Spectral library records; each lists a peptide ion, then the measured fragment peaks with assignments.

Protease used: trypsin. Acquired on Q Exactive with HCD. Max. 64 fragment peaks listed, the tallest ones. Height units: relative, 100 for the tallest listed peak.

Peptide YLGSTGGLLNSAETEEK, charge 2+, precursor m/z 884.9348
129.102 (3)[y1-H2O]  136.075 (42)[imm Y]  147.112 (5)[y1]  175.118 (3)  228.097 (5)
249.159 (100)[a2]  258.144 (7)[y2-H2O]  276.154 (8)[y2]  277.153 (36)[b2]  306.118 (8)
334.174 (18)[b3]  387.186 (4)[y3-H2O]  391.155 (3)  393.211 (3)[a4]  403.198 (4)[b4-H2O]
405.196 (5)[y3]  421.207 (5)[b4]  455.221 (4)  473.233 (4)  474.233 (10)
486.232 (4)  494.259 (4)  502.238 (7)  504.240 (6)[b5-H2O]  506.243 (17)[y4]
568.306 (4)  573.278 (6)  586.318 (4)  618.285 (3)[b7-H2O]  635.285 (10)[y5]
665.824 (4)[y13-H2O²⁺]  673.320 (3)  674.831 (3)[y13²⁺]  706.323 (11)[y6]  713.357 (4)
721.386 (4)[a8]  728.849 (3)  731.368 (4)[b8-H2O]  736.337 (4)  737.851 (3)[y15-H2O²⁺]
738.348 (4)[y15-NH3²⁺]  746.855 (6)[y15²⁺]  749.379 (5)[b8]  793.354 (22)[y7]  803.401 (5)[y16²⁺]
808.390 (3)  866.922 (4)  875.925 (6)[prec-H2O²⁺]  876.425 (7)[prec-H2O²⁺ isotope]  890.366 (4)[y8-NH3]
907.396 (47)[y8]  934.454 (6)  1020.479 (42)[y9]  1033.524 (4)  1133.562 (11)[y10]
1190.585 (20)[y11]  1196.586 (5)  1247.605 (43)[y12]  1267.626 (6)  1348.652 (26)[y13]
1435.690 (8)[y14]  1463.748 (4)  1474.694 (5)[y15-H2O]  1492.706 (58)[y15]
Certainty: very high

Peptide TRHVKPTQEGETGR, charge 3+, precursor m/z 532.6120
129.102 (52)  130.085 (5)  147.112 (25)  152.055 (11)  171.112 (6)[int. PT-CO]
175.118 (35)[y1]  199.106 (12)[int. PT]  203.101 (5)  204.133 (23)  212.100 (5)
218.148 (5)  228.133 (4)  232.139 (5)[y2]  234.144 (27)  241.128 (5)[b2-NH3]
248.158 (6)  258.145 (7)  262.138 (12)  273.116 (6)  304.160 (38)
305.177 (17)  311.691 (21)[b5²⁺]  327.162 (10)[int. PTQ]  329.181 (5)  330.192 (5)
333.179 (17)  337.174 (85)  337.676 (100)  338.672 (5)  344.188 (5)
349.160 (5)  360.213 (13)[b6²⁺]  363.184 (7)  387.183 (7)  410.736 (11)[b7²⁺]
466.281 (11)  474.770 (5)[b8²⁺]  487.728 (45)[y9²⁺]  488.223 (18)  494.281 (30)[b4]
505.241 (21)  514.254 (13)  515.231 (32)  515.268 (28)  517.931 (11)
519.252 (43)[y5]  521.258 (6)  523.725 (18)  526.608 (92)[prec-H2O³⁺]  551.770 (7)[y10²⁺]
600.284 (18)  601.292 (27)  622.375 (68)[b5]  648.291 (38)[y6]  661.207 (5)
669.834 (6)[y12²⁺]  673.346 (5)  759.319 (5)[y7-NH3]  776.350 (30)[y7]  790.249 (6)
835.341 (6)  877.392 (20)[y8]  974.456 (24)[y9]  975.448 (10)
Certainty: very high

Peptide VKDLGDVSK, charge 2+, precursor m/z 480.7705
70.066 (17)  72.081 (32)[imm V]  74.061 (6)  84.045 (12)  84.081 (19)[imm K-NH3]
86.097 (42)[imm L/I]  87.056 (4)  96.775 (4)  101.071 (12)  102.055 (6)
110.071 (6)  118.086 (7)  120.081 (12)  129.102 (100)[y1-H2O]  130.086 (6)[y1-NH3]
136.075 (7)  143.117 (18)  147.112 (12)[y1]  155.080 (4)  159.076 (4)
159.112 (12)  169.133 (5)  171.112 (7)  173.091 (4)  175.118 (11)
183.076 (4)  183.112 (4)  186.086 (4)  187.107 (6)  201.123 (7)
203.065 (9)  204.134 (5)  216.097 (8)  217.137 (4)  220.092 (12)
228.170 (10)[b2]  229.117 (7)  233.164 (24)  234.144 (6)[y2]  244.164 (4)
261.158 (13)  316.149 (4)  322.689 (4)  333.175 (4)  333.207 (4)
343.195 (4)[b3]  365.697 (3)  370.138 (4)  422.722 (5)[y8-NH3²⁺]  431.236 (19)[y8²⁺]
462.131 (13)  462.219 (4)  463.229 (4)  472.248 (4)  505.259 (6)[y5]
515.242 (5)  618.344 (10)[y6]  628.328 (6)[b6]  677.356 (4)  715.367 (4)
716.343 (5)[y7-NH3]  732.392 (4)  733.369 (43)[y7]  790.340 (4)
Certainty: very high

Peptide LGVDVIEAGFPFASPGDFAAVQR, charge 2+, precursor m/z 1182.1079
175.118 (8)[y1]  229.117 (3)  300.155 (4)  303.177 (6)[y2]  328.185 (3)[int. DVI]
343.163 (4)  371.190 (7)[int. GVDV]  385.207 (13)[b4]  402.245 (4)[y3]  456.283 (8)[a5]
464.216 (6)  473.285 (4)[y4]  484.275 (14)[b5]  489.734 (14)  498.290 (5)
544.322 (3)[y5]  553.269 (3)  569.367 (3)[a6]  585.279 (5)  586.325 (5)
587.280 (5)  597.361 (6)[b6]  613.320 (5)  627.335 (4)  684.355 (6)
691.387 (13)[y6]  698.375 (6)  699.399 (3)  726.404 (5)[b7]  732.353 (3)
741.379 (6)  755.390 (4)  766.382 (10)  796.304 (4)  797.438 (6)[b8]
828.450 (3)  836.452 (3)[b9-H2O]  854.463 (9)[b9]  881.406 (6)  888.446 (7)
902.458 (6)  960.486 (29)[y9]  973.533 (4)[a10]  975.489 (4)  977.477 (4)
978.461 (30)  983.519 (4)[b10-H2O]  1001.529 (10)[b10]  1047.518 (19)[y10]  1049.505 (6)
1060.051 (4)  1118.555 (8)[y11]  1150.544 (8)  1265.623 (4)[y12]  1320.653 (3)
1345.656 (3)[y13-NH3]  1362.676 (100)[y13]  1509.742 (12)[y14]  1565.577 (10)  1566.760 (22)[y15]
1567.616 (16)  1637.804 (15)[y16]  1766.843 (15)[y17]  1879.930 (6)[y18]
Certainty: very high